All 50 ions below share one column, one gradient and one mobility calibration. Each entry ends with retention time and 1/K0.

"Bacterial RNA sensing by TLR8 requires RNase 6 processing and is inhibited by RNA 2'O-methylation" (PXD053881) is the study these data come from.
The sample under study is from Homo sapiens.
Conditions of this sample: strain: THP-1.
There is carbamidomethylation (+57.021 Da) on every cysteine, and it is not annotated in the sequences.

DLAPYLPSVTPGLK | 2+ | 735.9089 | 77.0 min | 1.001
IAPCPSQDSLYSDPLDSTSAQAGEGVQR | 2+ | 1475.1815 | 64.3 min | 1.386
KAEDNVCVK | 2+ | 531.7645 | 4.5 min | 0.837
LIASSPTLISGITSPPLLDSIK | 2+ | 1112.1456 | 88.0 min | 1.269
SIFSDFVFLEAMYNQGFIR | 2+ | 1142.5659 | 95.3 min | 1.387
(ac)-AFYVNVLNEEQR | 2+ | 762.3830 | 73.4 min | 1.034
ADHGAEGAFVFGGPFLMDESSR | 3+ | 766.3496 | 81.5 min | 0.912
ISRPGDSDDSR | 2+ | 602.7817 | 6.1 min | 0.892
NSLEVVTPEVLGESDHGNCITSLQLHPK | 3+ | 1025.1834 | 71.8 min | 1.166
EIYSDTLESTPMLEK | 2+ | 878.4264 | 64.1 min | 1.089
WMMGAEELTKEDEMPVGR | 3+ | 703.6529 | 66.8 min | 0.861
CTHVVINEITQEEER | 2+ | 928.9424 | 36.7 min | 1.084
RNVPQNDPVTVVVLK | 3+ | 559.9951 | 44.5 min | 0.832
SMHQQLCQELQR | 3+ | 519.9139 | 23.1 min | 0.773
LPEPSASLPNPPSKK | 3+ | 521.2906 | 35.6 min | 0.796
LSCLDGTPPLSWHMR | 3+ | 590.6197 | 66.0 min | 0.830
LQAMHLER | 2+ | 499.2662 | 16.3 min | 0.863
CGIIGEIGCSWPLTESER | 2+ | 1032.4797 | 82.2 min | 1.174
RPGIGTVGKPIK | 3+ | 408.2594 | 11.5 min | 0.746
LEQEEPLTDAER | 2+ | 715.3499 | 27.4 min | 0.974
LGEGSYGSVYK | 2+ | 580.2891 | 27.2 min | 0.896
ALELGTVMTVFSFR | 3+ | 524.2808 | 90.5 min | 0.845
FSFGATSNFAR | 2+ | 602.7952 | 54.8 min | 0.924
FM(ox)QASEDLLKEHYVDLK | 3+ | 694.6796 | 56.2 min | 0.922
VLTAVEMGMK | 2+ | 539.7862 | 42.5 min | 0.862
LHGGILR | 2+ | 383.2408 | 13.9 min | 0.755
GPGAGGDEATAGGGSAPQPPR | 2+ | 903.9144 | 18.2 min | 1.062
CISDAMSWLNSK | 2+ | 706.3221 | 71.2 min | 0.969
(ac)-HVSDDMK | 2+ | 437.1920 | 8.8 min | 0.800
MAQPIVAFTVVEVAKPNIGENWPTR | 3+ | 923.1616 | 84.9 min | 1.001
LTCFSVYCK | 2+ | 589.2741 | 40.2 min | 0.904
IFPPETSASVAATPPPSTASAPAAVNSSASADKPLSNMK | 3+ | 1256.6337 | 64.1 min | 1.177
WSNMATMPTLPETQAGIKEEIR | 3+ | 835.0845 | 70.8 min | 0.950
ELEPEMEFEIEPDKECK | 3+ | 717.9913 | 63.2 min | 0.971
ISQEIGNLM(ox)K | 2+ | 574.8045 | 25.6 min | 0.878
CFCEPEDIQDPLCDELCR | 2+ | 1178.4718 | 73.7 min | 1.227
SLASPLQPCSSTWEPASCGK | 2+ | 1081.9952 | 61.7 min | 1.168
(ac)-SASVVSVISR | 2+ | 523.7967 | 64.0 min | 0.878
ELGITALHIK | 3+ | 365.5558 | 51.3 min | 0.729
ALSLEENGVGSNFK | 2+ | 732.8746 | 50.0 min | 0.988
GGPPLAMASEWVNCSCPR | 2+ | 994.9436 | 73.5 min | 1.162
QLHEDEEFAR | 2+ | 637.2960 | 14.3 min | 0.968
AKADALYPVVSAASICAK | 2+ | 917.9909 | 57.9 min | 1.140
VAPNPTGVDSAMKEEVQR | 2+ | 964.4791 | 38.2 min | 1.136
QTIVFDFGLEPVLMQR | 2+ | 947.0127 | 89.8 min | 1.143
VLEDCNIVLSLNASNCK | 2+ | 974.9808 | 68.3 min | 1.151
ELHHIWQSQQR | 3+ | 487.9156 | 12.4 min | 0.772
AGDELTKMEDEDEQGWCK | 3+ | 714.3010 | 48.7 min | 0.860
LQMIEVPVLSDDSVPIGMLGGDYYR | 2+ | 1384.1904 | 92.2 min | 1.349
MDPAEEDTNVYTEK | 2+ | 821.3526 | 30.6 min | 1.036